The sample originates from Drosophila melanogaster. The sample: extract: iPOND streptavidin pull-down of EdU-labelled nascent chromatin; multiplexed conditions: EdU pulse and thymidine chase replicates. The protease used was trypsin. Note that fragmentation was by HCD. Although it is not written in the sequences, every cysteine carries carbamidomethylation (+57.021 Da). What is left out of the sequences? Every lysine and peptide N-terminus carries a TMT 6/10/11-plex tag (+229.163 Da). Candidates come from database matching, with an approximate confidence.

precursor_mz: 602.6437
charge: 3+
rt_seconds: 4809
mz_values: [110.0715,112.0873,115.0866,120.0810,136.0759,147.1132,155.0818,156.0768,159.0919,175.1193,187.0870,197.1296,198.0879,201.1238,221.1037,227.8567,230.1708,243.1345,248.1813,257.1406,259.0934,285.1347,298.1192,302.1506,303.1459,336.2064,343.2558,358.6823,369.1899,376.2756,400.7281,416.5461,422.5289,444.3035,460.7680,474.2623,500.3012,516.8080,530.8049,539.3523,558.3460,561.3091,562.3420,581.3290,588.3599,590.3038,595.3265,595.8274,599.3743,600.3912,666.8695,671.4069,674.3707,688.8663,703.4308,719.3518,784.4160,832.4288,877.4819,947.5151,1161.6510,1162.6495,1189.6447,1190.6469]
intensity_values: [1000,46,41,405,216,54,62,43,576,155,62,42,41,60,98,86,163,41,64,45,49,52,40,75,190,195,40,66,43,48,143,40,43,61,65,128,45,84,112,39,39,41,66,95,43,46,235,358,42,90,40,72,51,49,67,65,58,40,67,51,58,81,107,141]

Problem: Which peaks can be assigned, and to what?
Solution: 303.1459 -> y2 +HF, 671.4069 -> b4, 336.2064 -> b4++, 400.7281 -> b5++ +E, 947.5151 -> b6 +F, 474.2623 -> b6++, 530.8049 -> b7++ +L, 1189.6447 -> b8 +E, 595.3265 -> b8++, 285.1347 -> y2-H2O, 539.3523 -> b3-NH3, 1161.6510 -> a8, 243.1345 -> int LE, 110.0715 -> imm H, 112.0873 -> imm R-NH3, 120.0810 -> imm F, 159.0919 -> imm W, 230.1708 -> whole tag, 1162.6495 -> a8 isotope, 1190.6469 -> b8 isotope

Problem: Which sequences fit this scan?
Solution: ARVDEFLEWQHF [98%]

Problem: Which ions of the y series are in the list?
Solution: y2.

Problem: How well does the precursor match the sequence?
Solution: With a calculated m/z of 602.6439, the error comes to -0.4 ppm.

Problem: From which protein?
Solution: Glutathione S transferase T1 (GstT1, Q7K0B6), residues 95 to 106.